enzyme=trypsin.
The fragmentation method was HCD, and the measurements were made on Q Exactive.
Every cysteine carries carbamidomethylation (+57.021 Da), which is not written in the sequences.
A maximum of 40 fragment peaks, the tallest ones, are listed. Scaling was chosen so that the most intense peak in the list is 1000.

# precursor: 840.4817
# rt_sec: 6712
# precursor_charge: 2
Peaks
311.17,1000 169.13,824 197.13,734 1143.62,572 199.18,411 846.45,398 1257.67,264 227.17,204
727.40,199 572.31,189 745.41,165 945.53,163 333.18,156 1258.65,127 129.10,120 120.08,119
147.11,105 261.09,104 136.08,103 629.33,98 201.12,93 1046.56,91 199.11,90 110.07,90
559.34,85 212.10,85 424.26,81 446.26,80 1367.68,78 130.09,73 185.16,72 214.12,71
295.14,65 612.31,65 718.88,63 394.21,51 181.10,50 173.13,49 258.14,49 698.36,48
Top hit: IIPVNPTVSGE(+14.02)ILGEK
Confidence in the match: 40%
Other candidates: none
Precursor neutral mass: 1678.949 Da
Assignments: y1-H2O = 129.10; y1-NH3 = 130.09; y1 = 147.11; int(PV-CO) = 169.13; int(TV-CO) = 173.13; int(PT-H2O) = 181.10; int(PV) = 197.13; int(PT) = 199.11; a2 = 199.18; int(TV) = 201.12; int(NP) = 212.10; int(VN) = 214.12; b2 = 227.17; y2-H2O = 258.14; int(PVN) = 311.17; y3 = 333.18; int(IPVN) = 424.26; y4 = 446.26; y5 = 559.34; y11++ = 572.31; y12++ = 629.33; y14-NH3++ = 718.88; y14++ = 727.40; y8 = 846.45; y9 = 945.53; y10 = 1046.56; y11 = 1143.62; y12 = 1257.67